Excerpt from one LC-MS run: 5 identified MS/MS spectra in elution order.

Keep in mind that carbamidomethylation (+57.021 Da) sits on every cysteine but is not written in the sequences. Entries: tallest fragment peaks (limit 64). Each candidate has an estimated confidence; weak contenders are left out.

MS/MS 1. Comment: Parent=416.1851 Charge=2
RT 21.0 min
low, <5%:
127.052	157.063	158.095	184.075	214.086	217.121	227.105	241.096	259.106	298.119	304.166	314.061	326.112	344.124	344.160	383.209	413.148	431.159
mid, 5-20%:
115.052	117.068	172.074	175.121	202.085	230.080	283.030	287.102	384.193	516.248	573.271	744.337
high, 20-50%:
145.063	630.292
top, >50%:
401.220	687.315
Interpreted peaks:
* 175.121 = y1 +R
* 304.166 = y2 +E
* 401.220 = y3 +P
* 516.248 = y4 +D
* 573.271 = y5 +G
* 630.292 = y6 +G
* 687.315 = y7 +G
* 344.160 = y7(2+)
* 744.337 = y8 +G
* 145.063 = b2 +SG
* 202.085 = b3 +G
* 259.106 = b4 +G
* 431.159 = b6 +GD
* 158.095 = y1-NH3
* 383.209 = y3-H2O
* 384.193 = y3-NH3
* 127.052 = b2-H2O
* 184.075 = b3-H2O
* 241.096 = b4-H2O
* 298.119 = b5-H2O
* 413.148 = b6-H2O
* 117.068 = a2
* 115.052 = internal GG
* 172.074 = internal GGG
* 227.105 = internal PE
* 230.080 = internal GGD
* 287.102 = internal GGGD
Likeliest peptide: SGGGGDPER [0.99]
Formula: C31H50N12O15
Monoisotopic mass: 830.3519 Da
Bonds covered: 8 of 8
Organism: Homo sapiens

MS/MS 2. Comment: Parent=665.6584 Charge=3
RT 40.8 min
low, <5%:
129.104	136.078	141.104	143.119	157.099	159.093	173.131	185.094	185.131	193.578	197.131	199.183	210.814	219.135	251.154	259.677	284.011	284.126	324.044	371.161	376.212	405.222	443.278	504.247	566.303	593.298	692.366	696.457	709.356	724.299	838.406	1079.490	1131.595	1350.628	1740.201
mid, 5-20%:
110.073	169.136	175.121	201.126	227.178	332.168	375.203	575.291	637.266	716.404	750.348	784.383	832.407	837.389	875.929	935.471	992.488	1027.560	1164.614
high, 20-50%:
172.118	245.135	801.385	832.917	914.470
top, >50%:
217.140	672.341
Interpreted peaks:
* 175.121 = y1 +R
* 375.203 = y3 +AE
* 504.247 = y4 +E
* 575.291 = y5 +A
* 672.341 = y6 +P
* 801.385 = y7 +E
* 914.470 = y8 +L
* 1027.560 = y9 +L
* 1164.614 = y10 +H
* 832.407 = y15(2+)
* 875.929 = y16(2+) +S
* 245.135 = b2 +ML
* 332.168 = b3 +S
* 217.140 = a2
* 157.099 = internal SP-CO
* 173.131 = internal LS-CO
* 185.094 = internal SP
* 199.183 = internal LL-CO
* 201.126 = internal LS
* 227.178 = internal LL
* 251.154 = internal HL
* 284.126 = internal PGE
* 371.161 = internal SPGE
* 637.266 = internal PGESEH
* 110.073 = imm. H
Likeliest peptide: MLSPGESEHLLEPAEAER [0.99]
Formula: C84H135N23O31S
Monoisotopic mass: 1993.9415 Da
Bonds covered: 11 of 17
Organism: Homo sapiens

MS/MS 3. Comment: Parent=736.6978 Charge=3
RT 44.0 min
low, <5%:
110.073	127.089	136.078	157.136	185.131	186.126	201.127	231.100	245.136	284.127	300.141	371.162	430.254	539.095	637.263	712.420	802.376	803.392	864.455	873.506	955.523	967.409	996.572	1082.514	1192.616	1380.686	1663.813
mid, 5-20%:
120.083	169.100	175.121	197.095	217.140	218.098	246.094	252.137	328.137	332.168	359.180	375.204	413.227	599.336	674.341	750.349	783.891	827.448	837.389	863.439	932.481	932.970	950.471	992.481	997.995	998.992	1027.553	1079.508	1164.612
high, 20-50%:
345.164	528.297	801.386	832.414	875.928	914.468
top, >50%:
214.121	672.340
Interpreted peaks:
* 175.121 = y1 +R
* 375.204 = y3 +AE
* 672.340 = y6 +PAE
* 801.386 = y7 +E
* 914.468 = y8 +L
* 1027.553 = y9 +L
* 1164.612 = y10 +H
* 1380.686 = y12 +SE
* 783.891 = y14(2+) +GE
* 1663.813 = y15 +P
* 832.414 = y15(2+)
* 875.928 = y16(2+) +S
* 997.995 = y18(2+) +ML
* 214.121 = b2 +VN
* 345.164 = b3 +M
* 197.095 = b2-NH3
* 328.137 = b3-NH3
* 186.126 = a2
* 169.100 = internal PA
* 201.127 = internal LS
* 217.140 = internal ML-CO
* 218.098 = internal NM-CO
* 245.136 = internal ML
* 246.094 = internal NM
* 284.127 = internal PGE
* 332.168 = internal MLS
* 359.180 = internal NML
* 371.162 = internal SPGE
* 637.263 = internal PGESEH
* 110.073 = imm. H
Likeliest peptide: VNMLSPGESEHLLEPAEAER [0.99]
Formula: C93H150N26O34S
Monoisotopic mass: 2207.0528 Da
Bonds covered: 13 of 19
Organism: Homo sapiens

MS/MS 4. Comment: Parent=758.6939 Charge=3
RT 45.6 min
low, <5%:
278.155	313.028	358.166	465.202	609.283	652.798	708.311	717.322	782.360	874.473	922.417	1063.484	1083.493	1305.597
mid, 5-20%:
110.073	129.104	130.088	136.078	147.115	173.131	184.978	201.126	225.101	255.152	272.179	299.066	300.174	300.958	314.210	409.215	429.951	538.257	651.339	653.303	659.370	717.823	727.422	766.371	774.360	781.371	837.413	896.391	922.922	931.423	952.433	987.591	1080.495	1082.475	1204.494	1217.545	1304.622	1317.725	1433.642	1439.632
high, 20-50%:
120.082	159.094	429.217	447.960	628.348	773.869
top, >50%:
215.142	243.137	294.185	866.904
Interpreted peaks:
* 147.115 = y1 +K
* 294.185 = y2 +F
* 409.215 = y3 +D
* 538.257 = y4 +E
* 651.339 = y5 +I
* 766.371 = y6 +D
* 837.413 = y7 +A
* 952.433 = y8 +D
* 1080.495 = y9 +Q
* 1217.545 = y10 +H
* 609.283 = y10(2+)
* 652.798 = y11(2+) +S
* 1433.642 = y12 +E
* 717.322 = y12(2+)
* 773.869 = y13(2+) +L
* 866.904 = y14(2+) +W
* 931.423 = y15(2+) +E
* 129.104 = y1-H2O
* 130.088 = y1-NH3
* 708.311 = y12-H2O(2+)
* 922.417 = y15-H2O(2+)
* 922.922 = y15-NH3(2+)
* 215.142 = internal IE-CO
* 225.101 = internal SH
* 243.137 = internal IE
* 272.179 = internal WL-CO
* 300.174 = internal WL
* 358.166 = internal DIE
* 429.217 = internal IEW
* 110.073 = imm. H
* 120.082 = imm. F
* 159.094 = imm. W
Likeliest peptide: (ac)-EKIEWLESHQDADIEDFK [0.90]; alternatively EK(ac)IEWLESHQDADIEDFK [0.10]
Formula: C101H148N24O36
Monoisotopic mass: 2273.0488 Da
Bonds covered: 15 of 17
Organism: Homo sapiens

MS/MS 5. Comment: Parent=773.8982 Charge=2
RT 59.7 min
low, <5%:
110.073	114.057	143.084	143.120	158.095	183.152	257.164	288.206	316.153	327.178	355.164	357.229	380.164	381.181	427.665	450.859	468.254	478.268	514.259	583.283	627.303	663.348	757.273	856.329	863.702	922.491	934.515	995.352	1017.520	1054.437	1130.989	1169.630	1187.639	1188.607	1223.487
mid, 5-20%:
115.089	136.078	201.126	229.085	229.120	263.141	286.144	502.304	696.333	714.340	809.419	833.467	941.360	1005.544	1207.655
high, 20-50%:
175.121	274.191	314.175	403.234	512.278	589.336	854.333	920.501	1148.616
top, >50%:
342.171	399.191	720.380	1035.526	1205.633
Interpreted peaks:
* 175.121 = y1 +R
* 274.191 = y2 +V
* 403.234 = y3 +E
* 502.304 = y4 +V
* 589.336 = y5 +S
* 720.380 = y6 +M
* 833.467 = y7 +L
* 920.501 = y8 +S
* 1035.526 = y9 +D
* 1148.616 = y10 +L
* 1205.633 = y11 +G
* 114.057 = b1 +(ac)-A
* 229.085 = b2 +D
* 342.171 = b3 +L
* 399.191 = b4 +G
* 512.278 = b5 +L
* 627.303 = b6 +D
* 714.340 = b7 +S
* 158.095 = y1-NH3
* 257.164 = y2-NH3
* 1017.520 = y9-H2O
* 1188.607 = y11-NH3
* 381.181 = b4-H2O
* 696.333 = b7-H2O
* 809.419 = b8-H2O
* 314.175 = a3
* 201.126 = internal SL
* 229.120 = internal DL
* 286.144 = internal DLG
* 316.153 = internal LDS
Likeliest peptide: (ac)-ADLGLDSLMSVEVR [0.99]
Formula: C65H111N17O24S
Monoisotopic mass: 1545.7709 Da
Bonds covered: 13 of 13
Organism: Homo sapiens

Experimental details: The sample derives from Homo sapiens. The fragments were produced by HCD.